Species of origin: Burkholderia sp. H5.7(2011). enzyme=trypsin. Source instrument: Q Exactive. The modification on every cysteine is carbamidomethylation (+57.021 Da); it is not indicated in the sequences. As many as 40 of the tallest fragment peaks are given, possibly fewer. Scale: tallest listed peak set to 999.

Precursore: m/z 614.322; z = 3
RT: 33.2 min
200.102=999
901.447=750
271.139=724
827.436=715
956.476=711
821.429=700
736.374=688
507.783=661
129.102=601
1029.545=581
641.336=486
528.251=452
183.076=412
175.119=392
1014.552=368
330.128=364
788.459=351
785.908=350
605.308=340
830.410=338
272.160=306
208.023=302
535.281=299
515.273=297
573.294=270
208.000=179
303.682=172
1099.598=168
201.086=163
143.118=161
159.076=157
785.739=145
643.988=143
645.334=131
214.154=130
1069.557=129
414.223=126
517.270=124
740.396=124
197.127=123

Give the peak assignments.
y1 at 175.119, b2-NH3 at 183.076, b2 at 200.102, int. AE at 201.086, b3 at 271.139, int. AEE at 330.128, y10²⁺ at 515.273, y5 at 517.270, y6 at 645.334, y14²⁺ at 736.374, y15²⁺ at 785.908, y16²⁺ at 821.429, y8 at 830.410, y9 at 901.447, y10 at 1029.545

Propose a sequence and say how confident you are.
AQAVAEEIKANAQAEAAR - secure, 99%